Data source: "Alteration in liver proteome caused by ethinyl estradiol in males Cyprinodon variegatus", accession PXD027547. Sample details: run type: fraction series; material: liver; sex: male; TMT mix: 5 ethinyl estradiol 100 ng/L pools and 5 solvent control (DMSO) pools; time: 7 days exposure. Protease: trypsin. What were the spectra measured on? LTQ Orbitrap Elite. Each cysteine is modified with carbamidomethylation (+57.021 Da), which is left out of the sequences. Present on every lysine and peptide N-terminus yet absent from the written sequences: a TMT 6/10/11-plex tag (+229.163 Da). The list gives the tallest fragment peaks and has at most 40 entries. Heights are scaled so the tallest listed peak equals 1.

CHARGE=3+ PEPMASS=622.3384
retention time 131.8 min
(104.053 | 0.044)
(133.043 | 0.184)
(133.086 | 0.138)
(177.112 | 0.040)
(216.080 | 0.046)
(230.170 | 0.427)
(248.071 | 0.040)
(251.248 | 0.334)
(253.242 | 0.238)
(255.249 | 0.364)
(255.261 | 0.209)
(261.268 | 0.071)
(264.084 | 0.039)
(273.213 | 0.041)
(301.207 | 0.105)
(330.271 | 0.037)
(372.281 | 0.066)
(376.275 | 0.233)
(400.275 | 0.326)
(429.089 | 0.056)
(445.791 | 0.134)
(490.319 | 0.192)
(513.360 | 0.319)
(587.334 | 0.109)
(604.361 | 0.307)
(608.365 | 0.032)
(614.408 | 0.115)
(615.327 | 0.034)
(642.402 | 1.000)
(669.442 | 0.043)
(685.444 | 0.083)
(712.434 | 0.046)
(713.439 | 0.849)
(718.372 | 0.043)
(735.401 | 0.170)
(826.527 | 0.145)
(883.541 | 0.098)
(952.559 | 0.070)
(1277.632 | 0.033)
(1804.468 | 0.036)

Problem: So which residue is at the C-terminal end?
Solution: Lysine, written K.

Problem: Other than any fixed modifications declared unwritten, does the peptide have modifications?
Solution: Negative.

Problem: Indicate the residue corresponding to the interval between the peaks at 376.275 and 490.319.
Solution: Taking the difference yields 114.044, in agreement with asparagine (N), residue mass 114.043.

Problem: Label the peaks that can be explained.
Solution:
mz,ion
376.275,y1
490.319,y2
604.361,y3
735.401,y4
301.207,b1
400.275,b2
513.360,b3
642.402,b4
713.439,b5
826.527,b6
883.541,b7
587.334,y3-NH3
718.372,y4-NH3
952.559,b8-H2O
273.213,a1
372.281,a2
614.408,a4
685.444,a5
248.071,int(SC)
104.053,imm(M)
133.043,imm(C(cam))
230.170,tag ion

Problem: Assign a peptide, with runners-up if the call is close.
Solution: AVLEALGSCMNNK
Match probability: 99%
Close rivals: none in contention

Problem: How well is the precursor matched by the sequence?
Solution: The m/z calculates to 622.3390, so the error is -1.0 ppm.